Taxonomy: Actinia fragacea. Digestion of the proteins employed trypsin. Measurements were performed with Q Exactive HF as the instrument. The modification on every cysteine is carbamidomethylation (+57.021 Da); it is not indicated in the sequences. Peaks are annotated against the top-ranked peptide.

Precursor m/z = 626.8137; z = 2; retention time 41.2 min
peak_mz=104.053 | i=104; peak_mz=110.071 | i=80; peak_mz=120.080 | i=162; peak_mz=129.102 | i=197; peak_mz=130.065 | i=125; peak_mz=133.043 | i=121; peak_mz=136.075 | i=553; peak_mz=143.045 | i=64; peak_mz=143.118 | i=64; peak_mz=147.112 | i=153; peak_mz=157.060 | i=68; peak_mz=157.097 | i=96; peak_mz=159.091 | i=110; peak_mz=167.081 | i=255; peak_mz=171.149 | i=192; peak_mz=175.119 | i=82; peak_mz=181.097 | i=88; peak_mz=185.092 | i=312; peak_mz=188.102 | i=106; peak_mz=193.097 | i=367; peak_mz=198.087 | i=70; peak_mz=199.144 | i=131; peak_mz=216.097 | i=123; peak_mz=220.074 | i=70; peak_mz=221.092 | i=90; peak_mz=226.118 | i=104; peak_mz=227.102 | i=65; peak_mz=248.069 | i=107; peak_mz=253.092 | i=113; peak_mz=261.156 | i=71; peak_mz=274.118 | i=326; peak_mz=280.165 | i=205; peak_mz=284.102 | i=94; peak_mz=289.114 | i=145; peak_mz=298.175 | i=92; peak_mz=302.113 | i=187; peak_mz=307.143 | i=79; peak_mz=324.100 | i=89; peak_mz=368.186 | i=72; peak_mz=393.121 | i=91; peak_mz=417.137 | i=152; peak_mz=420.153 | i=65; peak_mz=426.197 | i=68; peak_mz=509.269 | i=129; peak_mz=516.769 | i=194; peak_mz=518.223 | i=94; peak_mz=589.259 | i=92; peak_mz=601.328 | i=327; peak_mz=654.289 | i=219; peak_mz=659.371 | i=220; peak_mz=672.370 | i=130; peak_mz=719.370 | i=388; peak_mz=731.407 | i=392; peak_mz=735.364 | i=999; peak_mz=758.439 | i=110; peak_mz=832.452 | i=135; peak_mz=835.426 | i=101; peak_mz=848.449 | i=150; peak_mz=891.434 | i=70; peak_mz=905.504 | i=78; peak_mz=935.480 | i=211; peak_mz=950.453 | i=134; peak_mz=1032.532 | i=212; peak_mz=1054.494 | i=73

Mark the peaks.
m/z 129.102: y1-H2O
m/z 136.075: Y immonium
m/z 147.112: y1
m/z 193.097: a2
m/z 221.092: b2
m/z 280.165: int PSL-H2O
m/z 298.175: int PSL
m/z 368.186: y6++
m/z 509.269: y4
m/z 516.769: y9++
m/z 518.223: int PEYQ
m/z 589.259: int PEYQA
m/z 735.364: y6
m/z 848.449: y7
m/z 935.480: y8
m/z 1032.532: y9

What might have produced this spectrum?
GYPSLPEYQAK 99%
Likely interfering peptide: DWDYAPSGVNK/2 at m/z 626.29, with y2 261.156, b2 302.113, b3 417.137, y6 601.328, y8 835.426, y9 950.453